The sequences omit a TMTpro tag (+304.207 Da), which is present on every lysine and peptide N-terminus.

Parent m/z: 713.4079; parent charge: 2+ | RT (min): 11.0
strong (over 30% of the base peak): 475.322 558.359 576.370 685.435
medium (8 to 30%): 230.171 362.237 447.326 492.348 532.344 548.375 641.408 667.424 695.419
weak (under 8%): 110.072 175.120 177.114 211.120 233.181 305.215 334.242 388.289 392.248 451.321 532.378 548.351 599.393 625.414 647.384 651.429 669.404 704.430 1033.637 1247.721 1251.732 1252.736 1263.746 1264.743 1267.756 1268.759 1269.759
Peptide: VMHESSK
ID confidence: 0.60
Neutral mass: 1424.801 Da
Ions assigned:
305.215	tag ion
110.072	immonium H
451.321	y1

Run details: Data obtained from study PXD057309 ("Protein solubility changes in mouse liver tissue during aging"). The sample is from Mus musculus. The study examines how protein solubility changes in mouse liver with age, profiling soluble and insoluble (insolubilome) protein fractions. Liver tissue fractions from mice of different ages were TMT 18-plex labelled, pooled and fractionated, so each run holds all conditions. Experimental condition: run type: fraction series; material: liver; fraction: 40. Proteins were digested with trypsin. Mass spectrometer: Orbitrap Exploris 480. Fragmentation method: HCD.